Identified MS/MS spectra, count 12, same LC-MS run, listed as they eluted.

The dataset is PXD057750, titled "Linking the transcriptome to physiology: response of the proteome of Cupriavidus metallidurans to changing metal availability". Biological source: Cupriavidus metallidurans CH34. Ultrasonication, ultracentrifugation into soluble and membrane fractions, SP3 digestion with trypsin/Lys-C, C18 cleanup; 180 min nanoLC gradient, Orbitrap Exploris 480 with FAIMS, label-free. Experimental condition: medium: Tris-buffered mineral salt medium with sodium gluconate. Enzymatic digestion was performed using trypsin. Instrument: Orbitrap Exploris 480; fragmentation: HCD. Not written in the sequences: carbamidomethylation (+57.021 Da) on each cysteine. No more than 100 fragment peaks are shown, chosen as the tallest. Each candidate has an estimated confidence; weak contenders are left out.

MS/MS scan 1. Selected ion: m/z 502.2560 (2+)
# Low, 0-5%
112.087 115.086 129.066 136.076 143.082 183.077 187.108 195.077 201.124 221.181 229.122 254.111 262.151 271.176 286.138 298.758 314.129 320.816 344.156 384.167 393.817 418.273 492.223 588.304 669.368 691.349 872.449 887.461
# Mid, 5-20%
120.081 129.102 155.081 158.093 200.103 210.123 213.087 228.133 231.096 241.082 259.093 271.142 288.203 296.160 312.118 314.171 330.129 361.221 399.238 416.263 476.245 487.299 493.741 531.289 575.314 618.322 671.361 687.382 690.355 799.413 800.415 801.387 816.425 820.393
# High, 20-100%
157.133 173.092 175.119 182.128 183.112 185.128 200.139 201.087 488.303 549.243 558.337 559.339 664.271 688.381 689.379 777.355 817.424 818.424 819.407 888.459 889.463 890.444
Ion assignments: y1 175.119, y2 262.151, y3 361.221, y4 476.245, y5 575.314, b2 185.128, b3 314.171, y1-NH3 158.093, b3-H2O 296.160, a2 157.133, p-NH3++ 493.741, int(DVD) 330.129, imm R-NH3 112.087
Candidate sequences:
1) LAEDVDVSR (confidence 99%)
Calculated monoisotopic mass: 1002.4982 Da
Matched intensity: 22%
Bond coverage: 7 of 8
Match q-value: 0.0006
Protein match: sulfate adenylyltransferase (cysN, Q1LJJ1)
Observed mass: 1002.497 Da
Probably co-isolated: LAEEAAQLR, charge 2, m/z 500.77; its peaks: y2 288.203, y3 416.263, y4 487.299, y5 558.337, y6 687.382, y7 816.425, y8 887.461

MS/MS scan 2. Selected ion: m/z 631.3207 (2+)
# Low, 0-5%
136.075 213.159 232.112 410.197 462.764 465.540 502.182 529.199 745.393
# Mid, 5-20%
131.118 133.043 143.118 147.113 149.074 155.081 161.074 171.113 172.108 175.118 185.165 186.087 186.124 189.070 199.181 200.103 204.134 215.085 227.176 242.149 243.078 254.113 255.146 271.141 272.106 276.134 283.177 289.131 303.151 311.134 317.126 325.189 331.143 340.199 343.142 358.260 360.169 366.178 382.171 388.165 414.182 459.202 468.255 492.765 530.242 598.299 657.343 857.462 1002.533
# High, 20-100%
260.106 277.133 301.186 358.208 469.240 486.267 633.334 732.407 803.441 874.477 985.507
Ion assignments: y1 147.113, y2 204.134, y3 301.186, y4 358.208, y5 486.267, y6 633.334, y7 732.407, y8 803.441, y9 874.477, y10 1002.533, b3 260.106, b4 388.165, b5 459.202, b6 530.242, y2-H2O 186.124, y3-H2O 283.177, y4-H2O 340.199, y5-NH3 469.240, y10-NH3 985.507, a3 232.112, a4 360.169, int(AV-CO) 143.118, int(GP) 155.081, int(GM-CO) 161.074, int(AV) 171.113, int(QA-CO) 172.108, int(QG) 186.087, int(GM) 189.070, int(QA) 200.103, int(AAV) 242.149, int(QAA) 271.141, int(FQ) 276.134, int(GMQ) 317.126, int(MQA) 331.143
Candidate sequences:
1) AGMQAAVFQGPGK (confidence 99%)
Calculated monoisotopic mass: 1260.6285 Da
Matched intensity: 72%
Bond coverage: 10 of 12
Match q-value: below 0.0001
Protein match: Alcohol dehydrogenase, zinc-binding (adh, Q1LBH2)
Observed mass: 1260.627 Da

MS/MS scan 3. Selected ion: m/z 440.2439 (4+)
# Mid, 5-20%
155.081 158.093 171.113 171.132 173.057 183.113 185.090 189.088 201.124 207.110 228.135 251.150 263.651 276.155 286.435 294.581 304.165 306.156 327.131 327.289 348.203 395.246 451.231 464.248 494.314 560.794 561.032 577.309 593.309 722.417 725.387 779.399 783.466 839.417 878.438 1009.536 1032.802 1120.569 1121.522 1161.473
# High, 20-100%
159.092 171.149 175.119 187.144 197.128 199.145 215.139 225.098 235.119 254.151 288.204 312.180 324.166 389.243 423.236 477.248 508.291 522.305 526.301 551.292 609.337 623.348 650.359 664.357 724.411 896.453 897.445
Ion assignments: y2 276.155, y3 389.243, y4 526.301, y4++ 263.651, y5 623.348, y5++ 312.180, y6 724.411, y7 839.417, y8 896.453, y9 1009.536, b2 199.145, b4 423.236, b5 522.305, y4-H2O 508.291, y8-H2O 878.438, y10-NH3 1120.569, y10-NH3++ 560.794, a2 171.149, a5 494.314, int(VSH-H2O) 306.156, int(VSH) 324.166, int(PHL) 348.203, int(PHLE) 477.248
Candidate sequences:
1) VVSHVVQLGDTPHLEK (confidence 99%)
Calculated monoisotopic mass: 1756.9472 Da
Matched intensity: 46%
Bond coverage: 11 of 15
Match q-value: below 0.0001
Protein match: ATP synthase gamma chain (atpG, Q1LHK9)
Observed mass: 1756.946 Da

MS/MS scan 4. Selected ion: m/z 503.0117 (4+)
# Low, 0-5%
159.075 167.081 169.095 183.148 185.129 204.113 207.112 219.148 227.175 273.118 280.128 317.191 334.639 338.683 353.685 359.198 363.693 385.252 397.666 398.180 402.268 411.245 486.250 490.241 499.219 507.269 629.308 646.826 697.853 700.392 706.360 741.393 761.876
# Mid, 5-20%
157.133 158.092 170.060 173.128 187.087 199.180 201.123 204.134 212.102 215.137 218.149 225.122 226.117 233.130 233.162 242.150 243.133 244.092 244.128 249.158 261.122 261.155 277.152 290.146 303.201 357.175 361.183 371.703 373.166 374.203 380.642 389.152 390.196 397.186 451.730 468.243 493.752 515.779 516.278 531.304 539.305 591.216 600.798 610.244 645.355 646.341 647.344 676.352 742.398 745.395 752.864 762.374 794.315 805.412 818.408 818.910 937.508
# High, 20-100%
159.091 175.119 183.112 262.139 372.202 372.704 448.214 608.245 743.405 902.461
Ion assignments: y1 175.119, y3 411.245, y4 539.305, y5 676.352, y5++ 338.683, y6 805.412, y7 902.461, y7++ 451.730, y8++ 515.779, y10++ 646.826, y12++ 761.876, y13++ 818.408, b2 261.122, b3 374.203, y1-NH3 158.092, y8-NH3++ 507.269, y12-H2O++ 752.864, a2 233.130, y8++ 13C 516.278, y13++ 13C 818.910
Candidate sequences:
1) PYLIETFDKPEHQHVR (confidence 99%)
Calculated monoisotopic mass: 2008.0167 Da
Matched intensity: 18%
Bond coverage: 11 of 15
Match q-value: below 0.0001
Protein match: YCII-related domain-containing protein (Rmet_4679, Q1LE85)
Observed mass: 2008.018 Da

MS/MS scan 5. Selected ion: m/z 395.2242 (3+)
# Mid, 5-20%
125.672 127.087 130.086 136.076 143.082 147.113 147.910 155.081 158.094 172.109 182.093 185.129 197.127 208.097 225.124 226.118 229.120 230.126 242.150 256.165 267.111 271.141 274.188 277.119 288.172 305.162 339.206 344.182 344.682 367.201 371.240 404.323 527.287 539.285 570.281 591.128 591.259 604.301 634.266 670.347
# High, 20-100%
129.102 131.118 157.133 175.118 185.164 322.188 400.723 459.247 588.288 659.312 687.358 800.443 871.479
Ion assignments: y1 175.118, y2 322.188, y3 459.247, y3++ 230.126, y4 588.288, y5 687.358, y5++ 344.182, y6 800.443, y6++ 400.723, y7 871.479, b2 242.150, y1-NH3 158.094, y2-NH3 305.162, y4-H2O 570.281, b2-NH3 225.124, b4-NH3 367.201, int(AA) 143.082, int(AL-CO) 157.133, int(AL) 185.129, int(VE) 229.120, int(AAL) 256.165, int(EH) 267.111, int(QAA) 271.141
Candidate sequences:
1) LQAALVEHFR (confidence 99%)
Calculated monoisotopic mass: 1182.6509 Da
Matched intensity: 59%
Bond coverage: 8 of 9
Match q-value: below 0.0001
Protein match: DNA polymerase III subunit gamma/tau (dnaX, Q1LLG8)
Observed mass: 1182.651 Da

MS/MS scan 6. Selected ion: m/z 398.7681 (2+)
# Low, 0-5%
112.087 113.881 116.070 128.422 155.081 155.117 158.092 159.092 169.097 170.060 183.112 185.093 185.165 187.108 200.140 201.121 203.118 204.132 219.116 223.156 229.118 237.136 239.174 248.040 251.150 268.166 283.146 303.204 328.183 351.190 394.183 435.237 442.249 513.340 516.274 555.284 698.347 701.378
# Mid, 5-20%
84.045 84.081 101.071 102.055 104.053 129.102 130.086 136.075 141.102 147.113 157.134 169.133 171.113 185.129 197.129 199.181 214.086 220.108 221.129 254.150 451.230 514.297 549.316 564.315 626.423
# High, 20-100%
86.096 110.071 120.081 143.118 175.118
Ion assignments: y1 147.113, y3 303.204, y5 513.340, y6 626.423, b2 171.113, y1-H2O 129.102, y1-NH3 130.086, a2 143.118, int(PGV) 254.150, int(LPG) 268.166, imm K-NH3 84.081, imm L/I 86.096
Candidate sequences:
1) AVLLPGVK (confidence 90%)
Calculated monoisotopic mass: 795.5218 Da
Matched intensity: 38%
Bond coverage: 4 of 7
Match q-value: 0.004
Protein match: DNA topoisomerase 4 subunit B (parE, Q1LKC8)
Observed mass: 795.522 Da

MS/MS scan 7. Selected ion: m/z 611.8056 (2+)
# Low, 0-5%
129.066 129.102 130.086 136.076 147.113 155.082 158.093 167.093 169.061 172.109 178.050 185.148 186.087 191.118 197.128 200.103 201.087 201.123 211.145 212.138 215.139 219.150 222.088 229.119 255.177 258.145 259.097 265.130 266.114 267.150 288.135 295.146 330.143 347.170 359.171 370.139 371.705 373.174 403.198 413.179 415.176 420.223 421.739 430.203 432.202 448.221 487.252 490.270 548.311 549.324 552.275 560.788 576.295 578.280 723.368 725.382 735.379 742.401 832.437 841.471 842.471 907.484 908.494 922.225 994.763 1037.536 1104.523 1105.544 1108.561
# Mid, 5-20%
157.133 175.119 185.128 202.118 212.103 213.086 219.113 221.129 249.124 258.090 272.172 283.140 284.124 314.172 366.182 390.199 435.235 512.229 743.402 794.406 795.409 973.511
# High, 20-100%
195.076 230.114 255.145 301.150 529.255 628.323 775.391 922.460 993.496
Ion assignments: y1 175.119, y2 272.172, y3 432.202, y4 529.255, y5 628.323, y6 775.391, y7 922.460, y8 993.496, b2 230.114, b3 301.150, b4 448.221, y1-NH3 158.093, y2-NH3 255.145, y3-NH3 415.176, y4-NH3 512.229, y9-NH3 1104.523, b2-H2O 212.103, b2-NH3 213.086, b3-H2O 283.140, b3-NH3 284.124, b4-H2O 430.203, a2 202.118, a4 420.223, int(QA-CO) 172.109, int(AF-CO) 191.118, int(VP) 197.128, int(QA) 200.103, int(AF) 219.113, int(PC) 258.090, int(FF-CO) 267.150, int(FF) 295.146, int(QAF) 347.170, int(AFF) 366.182
Candidate sequences:
1) TQAFFVPCPR (confidence 99%)
Calculated monoisotopic mass: 1221.5965 Da
Matched intensity: 69%
Bond coverage: 8 of 9
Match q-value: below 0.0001
Protein match: Conserved AdoMet-dependent methyltransferase with RNA interaction domain (ycbY, Q1LJ36)
Observed mass: 1221.597 Da
Probably co-isolated: LAEIAFSVNEK, charge 2, m/z 610.83; its peaks: y1 147.113, b2 185.128, b3 314.172, y3 390.199, y5 576.295, y6 723.368, y7 794.406, y8 907.484

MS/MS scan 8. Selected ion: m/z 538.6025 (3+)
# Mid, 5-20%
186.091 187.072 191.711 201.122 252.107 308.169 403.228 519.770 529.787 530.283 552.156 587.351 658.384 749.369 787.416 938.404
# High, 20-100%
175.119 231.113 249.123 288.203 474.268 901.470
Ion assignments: y1 175.119, y2 288.203, y3 403.228, y4 474.268, y5 587.351, y6 658.384, y8 901.470, y9++ 519.770, b8-H2O 938.404, a2 249.123, int(EG) 187.072, int(HN) 252.107, int(GIH) 308.169
Candidate sequences:
1) EFEGIHNEALADLR (confidence 99%)
Calculated monoisotopic mass: 1612.7845 Da
Matched intensity: 72%
Bond coverage: 8 of 13
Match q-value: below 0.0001
Protein match: Phosphoserine aminotransferase (serC, Q1LQH5)
Observed mass: 1612.786 Da

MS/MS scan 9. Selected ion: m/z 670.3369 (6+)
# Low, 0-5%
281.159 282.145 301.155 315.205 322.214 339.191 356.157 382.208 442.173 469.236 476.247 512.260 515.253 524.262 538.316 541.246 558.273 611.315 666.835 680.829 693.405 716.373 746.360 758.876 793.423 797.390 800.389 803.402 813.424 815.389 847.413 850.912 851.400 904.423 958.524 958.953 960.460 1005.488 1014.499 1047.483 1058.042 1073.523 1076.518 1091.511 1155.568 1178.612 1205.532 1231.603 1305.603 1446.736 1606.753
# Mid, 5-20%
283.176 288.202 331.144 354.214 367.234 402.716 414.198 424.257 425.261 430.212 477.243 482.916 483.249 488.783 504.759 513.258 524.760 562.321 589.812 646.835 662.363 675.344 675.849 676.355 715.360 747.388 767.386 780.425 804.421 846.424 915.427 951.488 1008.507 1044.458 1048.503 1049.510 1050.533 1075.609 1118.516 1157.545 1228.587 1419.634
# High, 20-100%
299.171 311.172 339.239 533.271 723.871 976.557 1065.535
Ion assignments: y2 288.202, y3 425.261, y4 562.321, y5 676.355, y7 804.421, y7++ 402.716, y8 951.488, y8++ 476.247, y9 1008.507, y9++ 504.759, y10 1065.535, y10++ 533.271, y11 1178.612, y11++ 589.812, y12++ 646.835, y13++ 675.344, y14 1446.736, y14++ 723.871, y14+++ 482.916, y15++ 767.386, y17++ 846.424, y22++ 1058.042, b3 299.171, b4 414.198, b8 813.424, b10 1073.523, y10-NH3 1048.503, y10-NH3++ 524.760, y13-NH3++ 666.835, y14-NH3++ 715.360, y15-NH3++ 758.876, b3-H2O 281.159, b3-NH3 282.145, int(GKP) 283.176, int(PGGV) 311.172, int(SPGN) 356.157, int(PGNI) 382.208, int(PGGVI) 424.257, y14+++ 13C 483.249, y13++ 13C 675.849
Candidate sequences:
1) NAIDVGSRPYGQSAWDGKPGGVISASPGNIGGFGANHHLR (confidence 99%)
Calculated monoisotopic mass: 4015.9790 Da
Matched intensity: 50%
Bond coverage: 19 of 39
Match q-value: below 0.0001
Protein match: NADPH-dependent FMN reductase (Rmet_2021, Q1LLS6)
Observed mass: 4015.978 Da

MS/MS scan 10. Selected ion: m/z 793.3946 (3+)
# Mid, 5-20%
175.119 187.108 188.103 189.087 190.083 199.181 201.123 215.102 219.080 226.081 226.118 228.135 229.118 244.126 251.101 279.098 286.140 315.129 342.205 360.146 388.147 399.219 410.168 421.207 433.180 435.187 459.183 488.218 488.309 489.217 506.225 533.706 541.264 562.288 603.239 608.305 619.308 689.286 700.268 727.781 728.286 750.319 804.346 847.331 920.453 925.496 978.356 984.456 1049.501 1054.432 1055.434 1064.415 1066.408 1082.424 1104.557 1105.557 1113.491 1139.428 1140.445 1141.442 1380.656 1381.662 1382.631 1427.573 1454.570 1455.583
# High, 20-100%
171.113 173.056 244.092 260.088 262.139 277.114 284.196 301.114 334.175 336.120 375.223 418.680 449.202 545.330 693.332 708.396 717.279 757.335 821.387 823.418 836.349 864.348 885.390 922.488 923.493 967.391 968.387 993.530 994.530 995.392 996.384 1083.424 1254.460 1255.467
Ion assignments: y1 175.119, y6 757.335, y7 885.390, y8 984.456, y9 1113.491, b2 171.113, b3 284.196, y6-CH4SO 693.332, y7-CH4SO 821.387, y8-CH4SO 920.453, y9-CH4SO 1049.501
Candidate sequences:
1) AVLLDNPTVQDVEVQGM[Oxidation]SQYR (confidence 90%)
Calculated monoisotopic mass: 2377.1584 Da
Matched intensity: 10%
Bond coverage: 7 of 20
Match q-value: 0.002
Protein match: DUF1439 domain-containing protein (Rmet_5923, Q1LAP4)
Observed mass: 2377.162 Da
Probably co-isolated: DTDRDNFMSGDQAVDYGLIDK, charge 3, m/z 792.35; its peaks: y2 262.139, y3 375.223, y4 488.309, y5 545.330, b5 603.239, y6 708.396, b6 717.279, y7 823.418, b7 864.348, y8 922.488, y9 993.530, b8 995.392, b9 1082.424, b11 1254.460, y13 1380.656

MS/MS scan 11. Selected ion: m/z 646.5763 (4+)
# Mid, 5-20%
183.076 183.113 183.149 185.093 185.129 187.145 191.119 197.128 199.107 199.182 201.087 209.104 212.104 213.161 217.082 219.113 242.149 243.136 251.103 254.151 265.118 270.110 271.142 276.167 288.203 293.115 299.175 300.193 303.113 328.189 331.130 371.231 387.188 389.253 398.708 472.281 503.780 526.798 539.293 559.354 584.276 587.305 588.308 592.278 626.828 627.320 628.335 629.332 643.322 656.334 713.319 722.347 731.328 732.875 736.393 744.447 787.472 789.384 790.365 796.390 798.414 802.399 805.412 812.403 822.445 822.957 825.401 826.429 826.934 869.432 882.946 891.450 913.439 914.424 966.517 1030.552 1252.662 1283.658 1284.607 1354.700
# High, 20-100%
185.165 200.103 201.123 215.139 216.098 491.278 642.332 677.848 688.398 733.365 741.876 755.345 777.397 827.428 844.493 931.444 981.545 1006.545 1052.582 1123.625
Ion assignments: y2 276.167, y3 389.253, y5 559.354, y6 688.398, y7 787.472, y8 844.493, y9 981.545, y9++ 491.278, y10 1052.582, y10++ 526.798, y11 1123.625, y12 1283.658, y12++ 642.332, y13 1354.700, y13++ 677.848, y14++ 741.876, y15++ 777.397, y16++ 826.934, y17++ 891.450, b2 201.123, b3 300.193, b4 371.231, b5 472.281, b6 587.305, b8 802.399, b9 931.444, y14-H2O++ 732.875, y14-NH3++ 733.365, y17-NH3++ 882.946, b2-H2O 183.113, b7-H2O 656.334, b9-H2O 913.439, b9-NH3 914.424, int(EA-H2O) 183.076, int(VL-CO) 185.165, int(LT-CO) 187.145, int(LT-H2O) 197.128, int(AQ) 200.103, int(EA) 201.087, int(AH) 209.104, int(VL) 213.161, int(LT) 215.139, int(SQ) 216.098, int(TD) 217.082, int(AQA) 271.142, int(ACA) 303.113, int(VATD) 387.188
Candidate sequences:
1) TVVATDSQEVAQACAAHGVEAVLTR (confidence 99%)
Calculated monoisotopic mass: 2582.2759 Da
Matched intensity: 64%
Bond coverage: 20 of 24
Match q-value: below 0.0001
Protein match: 3-deoxy-manno-octulosonate cytidylyltransferase (kdsB, Q1LR07)
Observed mass: 2582.276 Da

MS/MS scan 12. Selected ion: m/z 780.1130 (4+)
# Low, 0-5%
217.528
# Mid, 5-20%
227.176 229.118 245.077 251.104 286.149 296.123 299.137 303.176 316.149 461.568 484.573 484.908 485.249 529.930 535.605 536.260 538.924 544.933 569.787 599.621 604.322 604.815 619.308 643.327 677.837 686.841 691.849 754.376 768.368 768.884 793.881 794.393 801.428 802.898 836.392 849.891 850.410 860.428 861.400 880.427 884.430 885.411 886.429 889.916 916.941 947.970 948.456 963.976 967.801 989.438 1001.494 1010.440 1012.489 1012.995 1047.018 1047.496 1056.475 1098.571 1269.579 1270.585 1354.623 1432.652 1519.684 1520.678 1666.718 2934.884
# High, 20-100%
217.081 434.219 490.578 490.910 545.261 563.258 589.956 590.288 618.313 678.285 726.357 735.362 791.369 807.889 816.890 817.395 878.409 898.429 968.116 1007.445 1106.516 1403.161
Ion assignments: y2 303.176, y3 434.219, y4 563.258, y5 678.285, y6 791.369, y7 878.409, y8 1007.445, y9 1106.516, y10 1269.579, y11 1432.652, y12 1519.684, y13 1666.718, y24+++ 967.801, b2 217.081, b13++ 726.357, b13+++ 484.573, y2-NH3 286.149, y4-H2O 545.261, y8-H2O 989.438, b3-H2O 296.123, b18-NH3++ 1047.496, int(VES) 316.149, b13+++ 13C 484.908, y10 13C 1270.585, y12 13C 1520.678
Candidate sequences:
1) DTPPSYTRPGLEHFSYYVESLDEMQR (confidence 99%)
Calculated monoisotopic mass: 3116.4186 Da
Matched intensity: 42%
Bond coverage: 13 of 25
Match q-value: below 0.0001
Protein match: Glyoxalase/bleomycin resistance protein/dihydroxybiphenyl dioxygenase (Rmet_5200, Q1LCR7)
Observed mass: 3116.423 Da